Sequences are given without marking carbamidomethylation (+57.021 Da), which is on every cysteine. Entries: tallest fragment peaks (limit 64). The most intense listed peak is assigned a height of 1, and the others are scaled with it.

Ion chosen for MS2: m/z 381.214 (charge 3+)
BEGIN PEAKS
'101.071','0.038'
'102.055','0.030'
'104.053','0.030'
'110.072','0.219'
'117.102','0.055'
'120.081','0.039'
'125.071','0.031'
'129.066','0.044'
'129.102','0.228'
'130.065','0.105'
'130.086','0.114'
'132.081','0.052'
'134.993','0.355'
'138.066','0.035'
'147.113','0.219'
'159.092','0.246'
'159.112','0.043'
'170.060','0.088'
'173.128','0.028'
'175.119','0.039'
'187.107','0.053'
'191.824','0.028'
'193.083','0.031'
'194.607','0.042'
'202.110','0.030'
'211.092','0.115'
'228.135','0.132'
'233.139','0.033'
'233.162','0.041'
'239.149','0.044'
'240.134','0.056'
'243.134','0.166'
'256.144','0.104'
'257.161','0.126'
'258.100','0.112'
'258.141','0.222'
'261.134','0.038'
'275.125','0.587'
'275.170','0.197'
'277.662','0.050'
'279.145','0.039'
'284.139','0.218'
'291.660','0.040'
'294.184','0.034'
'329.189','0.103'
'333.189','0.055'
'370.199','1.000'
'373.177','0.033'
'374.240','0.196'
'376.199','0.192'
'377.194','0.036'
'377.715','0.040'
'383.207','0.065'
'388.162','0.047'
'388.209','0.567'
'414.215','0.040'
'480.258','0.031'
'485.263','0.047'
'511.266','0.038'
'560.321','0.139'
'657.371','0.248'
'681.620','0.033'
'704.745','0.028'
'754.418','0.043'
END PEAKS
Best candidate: HHLPPWVQK (confidence 90%)
Intensity explained: 73%
Backbone bonds with an ion: 7 of 8
Neutral mass: 1140.620 Da
Stretches of unproven order: none
Fragment ions:
mz,ion
370.199,b3-H2O
275.125,b2
388.209,b3
657.371,y5
159.092,W immonium
129.102,y1-H2O
258.141,y2-NH3
110.072,H immonium
147.113,y1
284.139,int. PW
275.170,y2
374.240,y3
243.134,b4++
560.321,y4
228.135,int. VQ
257.161,y2-H2O
130.086,y1-NH3
256.144,int. PW-CO
329.189,y5++
383.207,int. PWV
485.263,b4
754.418,y6
194.607,b3++
291.660,b5++
377.715,y6++
414.215,int. WVQ
101.071,Q immonium
511.266,int. PWVQ
138.066,b2++
480.258,int. PPWV

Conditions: The sample was sourced from Salmo salar. Sample details: material: blood serum. Proteins were cut into peptides with trypsin. Instrument: Q Exactive; fragmentation: HCD.